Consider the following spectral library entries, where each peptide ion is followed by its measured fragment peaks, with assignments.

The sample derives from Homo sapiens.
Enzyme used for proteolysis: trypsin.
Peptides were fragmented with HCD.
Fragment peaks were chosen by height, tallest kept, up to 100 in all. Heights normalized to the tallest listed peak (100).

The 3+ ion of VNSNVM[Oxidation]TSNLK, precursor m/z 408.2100
- 115.05 (3.8)
- 122.08 (100.0)
- 127.09 (3.3)
- 129.10 (32.0) "y1-18"
- 133.09 (4.5)
- 136.08 (24.9)
- 140.56 (3.0)
- 147.11 (27.1) "y1"
- 150.95 (3.5)
- 154.22 (3.3)
- 155.08 (3.8)
- 169.10 (6.2)
- 172.51 (2.9)
- 173.13 (4.7)
- 174.06 (8.8)
- 174.09 (8.7)
- 175.12 (10.9)
- 185.06 (4.6)
- 186.12 (5.0) "a2"
- 190.21 (3.4)
- 190.63 (29.3)
- 197.49 (4.6)
- 199.06 (5.1)
- 199.18 (8.2)
- 201.12 (4.1)
- 202.07 (3.6)
- 202.08 (37.1)
- 204.62 (5.0)
- 214.12 (19.7) "b2"
- 215.14 (4.6)
- 221.68 (3.5)
- 223.26 (3.7)
- 225.10 (5.4)
- 229.12 (4.9)
- 233.08 (9.0)
- 233.17 (3.9)
- 246.18 (5.6)
- 260.20 (8.3) "y2"
- 276.45 (5.0)
- 299.10 (6.3)
- 301.15 (6.6) "b3"
- 311.18 (21.8)
- 316.13 (6.0) "int(NSN)"
- 346.18 (4.8)
- 348.21 (6.9)
- 364.21 (4.6)
- 374.24 (5.9) "y3"
- 377.22 (5.0)
- 385.72 (6.0)
- 387.20 (5.2) "a4"
- 397.18 (10.6) "b4-18"
- 415.20 (20.4) "b4"
- 461.27 (40.3) "y4"
- 470.23 (4.9)
- 496.25 (6.2) "b5-18"
- 514.26 (9.6) "b5"
- 521.29 (5.6)
- 521.76 (7.3)
- 544.31 (7.7) "y5-18"
- 562.32 (67.7) "y5"
- 619.30 (5.9)
- 624.30 (8.0)
- 642.25 (5.1)
- 645.36 (18.4) "y6-64"
- 691.35 (23.9) "y6-18"
- 709.36 (19.3) "y6"
- 716.35 (11.2)
- 717.37 (8.9)
- 1103.38 (5.8)
- 1215.15 (6.2)
P(correct): 0.99

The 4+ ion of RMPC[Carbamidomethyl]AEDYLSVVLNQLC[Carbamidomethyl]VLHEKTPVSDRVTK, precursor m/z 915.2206
- 251.10 (4.6) "int(DY-28)"
- 279.10 (2.6) "int(DY)"
- 286.18 (5.5) "int(SVV)"
- 288.15 (11.5) "b2"
- 346.18 (6.0)
- 356.19 (8.5) "int(LNQ)"
- 430.67 (10.2) "b7^2+"
- 451.26 (8.3) "y8^2+"
- 498.21 (6.4)
- 503.33 (20.6) "y4"
- 512.20 (26.0) "b8^2+"
- 545.23 (8.3) "b4"
- 546.72 (2.8)
- 568.74 (21.7) "b9^2+"
- 603.25 (39.4) "b10-18^2+"
- 612.26 (22.8) "b10^2+"
- 616.27 (12.6) "b5"
- 618.36 (4.9) "y5"
- 638.79 (3.0)
- 639.29 (5.0)
- 652.79 (23.7) "b11-18^2+"
- 662.30 (3.0)
- 697.35 (5.4)
- 698.88 (11.1) "y12^2+"
- 705.39 (11.7) "y6"
- 709.04 (3.0)
- 711.34 (8.0) "b12^2+"
- 745.31 (13.8) "b6"
- 755.42 (9.1) "y13^2+"
- 773.41 (5.8)
- 804.46 (2.7) "y7"
- 804.95 (2.9) "y14^2+"
- 860.34 (100.0) "b7"
- 876.46 (5.0) "y15-17^2+"
- 884.48 (2.7) "y8-17"
- 884.97 (23.5) "y15^2+"
- 889.41 (2.4)
- 901.51 (57.2) "y8"
- 932.50 (2.4) "y16-18^2+"
- 933.00 (5.7) "y16-17^2+"
- 937.46 (2.2)
- 941.51 (33.1) "y16^2+"
- 946.49 (2.3)
- 994.47 (2.9)
- 996.52 (2.6)
- 997.03 (11.7) "y17-17^2+"
- 997.54 (15.8) "y17-17^2+ isotope"
- 998.51 (9.5)
- 999.02 (7.1)
- 1002.55 (23.1) "y9"
- 1005.54 (15.9) "y17^2+"
- 1023.40 (70.4) "b8"
- 1045.04 (3.0)
- 1045.55 (10.2)
- 1046.03 (6.2)
- 1053.55 (10.8) "y18-18^2+"
- 1054.05 (17.1) "y18-17^2+"
- 1062.56 (85.3) "y18^2+"
- 1068.04 (5.9)
- 1068.55 (9.0)
- 1104.59 (2.5)
- 1108.50 (6.1)
- 1110.08 (2.5)
- 1110.60 (14.6) "y19-17^2+"
- 1111.09 (16.3)
- 1119.10 (70.1) "y19^2+"
- 1122.57 (6.1)
- 1124.59 (8.3)
- 1130.65 (19.2) "y10"
- 1136.48 (25.3) "b9"
- 1137.47 (13.6)
- 1138.48 (6.7)
- 1159.63 (7.1) "y20-18^2+"
- 1160.12 (15.1) "y20-17^2+"
- 1168.64 (37.4) "y20^2+"
- 1169.14 (59.8) "y20^2+ isotope"
- 1205.50 (68.4) "b10-18"
- 1208.52 (5.2)
- 1210.17 (3.0)
- 1218.17 (13.6) "y21^2+"
- 1223.51 (30.8) "b10"
- 1252.66 (3.4)
- 1253.18 (8.3) "y22-17^2+"
- 1259.69 (20.8) "y11"
- 1261.69 (32.1) "y22^2+"
- 1268.63 (2.4)
- 1294.58 (16.5) "a11"
- 1304.59 (6.3) "b11-18"
- 1318.23 (5.2) "y23^2+"
- 1322.58 (38.5) "b11"
- 1393.66 (6.6) "a12"
- 1394.66 (6.6) "a12 isotope"
- 1396.76 (25.1) "y12"
- 1421.65 (23.8) "b12"
- 1509.83 (15.8) "y13"
- 1534.74 (2.3) "b13"
- 1535.74 (2.8) "b13 isotope"
- 1608.90 (6.4) "y14"
- 1648.81 (2.6)
- 1768.93 (7.8) "y15"
P(correct): 0.99